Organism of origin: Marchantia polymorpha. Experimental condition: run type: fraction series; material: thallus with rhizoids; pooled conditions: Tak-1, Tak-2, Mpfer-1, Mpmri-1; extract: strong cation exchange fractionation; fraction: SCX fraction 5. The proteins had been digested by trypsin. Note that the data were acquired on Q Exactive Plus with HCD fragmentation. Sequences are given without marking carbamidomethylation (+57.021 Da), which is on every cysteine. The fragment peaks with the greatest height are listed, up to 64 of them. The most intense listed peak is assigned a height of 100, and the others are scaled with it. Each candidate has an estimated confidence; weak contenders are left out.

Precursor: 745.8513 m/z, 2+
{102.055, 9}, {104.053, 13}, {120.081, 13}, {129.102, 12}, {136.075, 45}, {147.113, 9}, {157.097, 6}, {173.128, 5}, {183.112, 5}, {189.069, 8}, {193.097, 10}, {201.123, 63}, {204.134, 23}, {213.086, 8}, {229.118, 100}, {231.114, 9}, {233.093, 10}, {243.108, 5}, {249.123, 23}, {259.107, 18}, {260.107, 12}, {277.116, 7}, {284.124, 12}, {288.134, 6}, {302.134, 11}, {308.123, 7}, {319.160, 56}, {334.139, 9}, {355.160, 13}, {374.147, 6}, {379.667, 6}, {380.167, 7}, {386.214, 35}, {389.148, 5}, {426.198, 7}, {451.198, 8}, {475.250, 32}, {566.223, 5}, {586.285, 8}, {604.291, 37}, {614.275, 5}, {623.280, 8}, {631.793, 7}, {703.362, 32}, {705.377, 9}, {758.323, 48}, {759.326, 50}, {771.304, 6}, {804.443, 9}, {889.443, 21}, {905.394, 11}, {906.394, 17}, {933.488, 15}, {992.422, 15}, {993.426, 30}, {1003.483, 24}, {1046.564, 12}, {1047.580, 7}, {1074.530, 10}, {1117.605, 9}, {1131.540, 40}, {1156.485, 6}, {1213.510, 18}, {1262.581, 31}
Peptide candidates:
- VEMGANWVEGVN[Deamidated]GK, probability 99%
Formula: C64H99N17O22S
Theoretical neutral mass: 1489.6871 Da
Precursor error: +0.6 ppm
Cleavages seen: 10 of 13
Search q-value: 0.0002
Peaks accounted for:
{102.055, 9} immonium E, {104.053, 13} immonium M, {120.081, 13} ?, {129.102, 12} y1-18, {136.075, 45} ?, {147.113, 9} y1, {157.097, 6} internal-GV, {173.128, 5} ?, {183.112, 5} ?, {189.069, 8} internal-MG, {193.097, 10} ?, {201.123, 63} a2, {204.134, 23} y2, {213.086, 8} ?, {229.118, 100} b2, {231.114, 9} ?, {233.093, 10} ?, {243.108, 5} internal-GAN, {249.123, 23} ?, {259.107, 18} ?, {260.107, 12} internal-MGA, {277.116, 7} ?, {284.124, 12} ?, {288.134, 6} ?, {302.134, 11} y3-17, {308.123, 7} ?, {319.160, 56} y3, {334.139, 9} ?, {355.160, 13} ?, {374.147, 6} internal-MGAN, {379.667, 6} ?, {380.167, 7} ?, {386.214, 35} ?, {389.148, 5} internal-EMGA, {426.198, 7} ?, {451.198, 8} ?, {475.250, 32} y5, {566.223, 5} ?, {586.285, 8} y6-18, {604.291, 37} y6, {614.275, 5} ?, {623.280, 8} y12-17(2+), {631.793, 7} y12(2+), {703.362, 32} y7, {705.377, 9} ?, {758.323, 48} ?, {759.326, 50} ?, {771.304, 6} b7-17, {804.443, 9} ?, {889.443, 21} y8, {905.394, 11} ?, {906.394, 17} ?, {933.488, 15} ?, {992.422, 15} ?, {993.426, 30} ?, {1003.483, 24} y9, {1046.564, 12} ?, {1047.580, 7} ?, {1074.530, 10} ?, {1117.605, 9} ?, {1131.540, 40} y11, {1156.485, 6} ?, {1213.510, 18} ?, {1262.581, 31} y12